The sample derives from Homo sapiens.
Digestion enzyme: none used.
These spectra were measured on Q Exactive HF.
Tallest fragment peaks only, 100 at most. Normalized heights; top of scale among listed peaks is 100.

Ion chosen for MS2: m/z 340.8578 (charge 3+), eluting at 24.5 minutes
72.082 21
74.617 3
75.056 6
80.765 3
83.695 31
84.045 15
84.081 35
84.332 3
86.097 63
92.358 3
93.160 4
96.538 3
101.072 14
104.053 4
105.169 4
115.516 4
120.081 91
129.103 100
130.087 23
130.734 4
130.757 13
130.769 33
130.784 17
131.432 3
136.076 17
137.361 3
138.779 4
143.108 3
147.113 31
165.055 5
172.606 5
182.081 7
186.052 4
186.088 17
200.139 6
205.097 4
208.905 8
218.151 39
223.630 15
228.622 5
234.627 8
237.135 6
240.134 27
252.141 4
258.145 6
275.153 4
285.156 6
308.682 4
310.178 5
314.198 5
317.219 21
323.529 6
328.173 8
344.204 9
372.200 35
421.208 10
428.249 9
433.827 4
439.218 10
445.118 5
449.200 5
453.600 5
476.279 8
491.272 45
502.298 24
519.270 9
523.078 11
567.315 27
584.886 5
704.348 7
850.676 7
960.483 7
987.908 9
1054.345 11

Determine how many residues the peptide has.
Residues: 10.

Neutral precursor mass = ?
1019.552 Da, found by subtracting 1.00728 from the m/z and multiplying the difference by 3.

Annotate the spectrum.
m/z 147.113: y1 +K
m/z 218.151: y2 +A
m/z 317.219: y3 +V
m/z 502.298: y5 +GQ
m/z 372.200: b4
m/z 519.270: b5 +F
m/z 704.348: b7 +GQ
m/z 129.103: y1-18
m/z 130.087: y1-17
m/z 200.139: y2-18
m/z 428.249: y4-17
m/z 344.204: a4
m/z 491.272: a5
m/z 285.156: internal GQV
m/z 72.082: V immonium
m/z 84.045: Q-17 immonium
m/z 84.081: K-17 immonium
m/z 101.072: Q immonium
m/z 120.081: F immonium

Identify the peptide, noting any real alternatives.
GRGTFGQVAK
Probability: 99%

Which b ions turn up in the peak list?
b4, b5 and b7.